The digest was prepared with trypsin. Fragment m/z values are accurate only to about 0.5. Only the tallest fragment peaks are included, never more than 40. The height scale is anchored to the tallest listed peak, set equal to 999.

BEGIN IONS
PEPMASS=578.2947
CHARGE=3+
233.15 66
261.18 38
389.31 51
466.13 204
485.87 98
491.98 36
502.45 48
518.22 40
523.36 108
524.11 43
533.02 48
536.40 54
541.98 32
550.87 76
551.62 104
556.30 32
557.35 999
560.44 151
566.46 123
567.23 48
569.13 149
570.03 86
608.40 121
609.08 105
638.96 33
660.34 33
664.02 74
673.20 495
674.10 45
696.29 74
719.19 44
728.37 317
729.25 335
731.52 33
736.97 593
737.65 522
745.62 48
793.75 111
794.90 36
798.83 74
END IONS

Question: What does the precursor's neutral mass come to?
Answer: Multiplying (m/z − 1.00728) by 3 gives a neutral mass of 1731.862 Da.

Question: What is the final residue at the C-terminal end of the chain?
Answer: Arginine, R.

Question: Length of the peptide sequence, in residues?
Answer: The peptide is 15 residues long.

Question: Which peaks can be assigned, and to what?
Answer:
466.13  y8^2
523.36  y9^2 +D
608.40  y11^2 +AV
736.97  y13^2 +QE
793.75  y14^2 +L
261.18  b2 +M[Oxidation]L
389.31  b3 +Q
518.22  b4 +E
233.15  a2
673.20  y12^2 or b12^2

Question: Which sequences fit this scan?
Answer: M[Oxidation]LQEAVDSLIDNGRR (almost certain)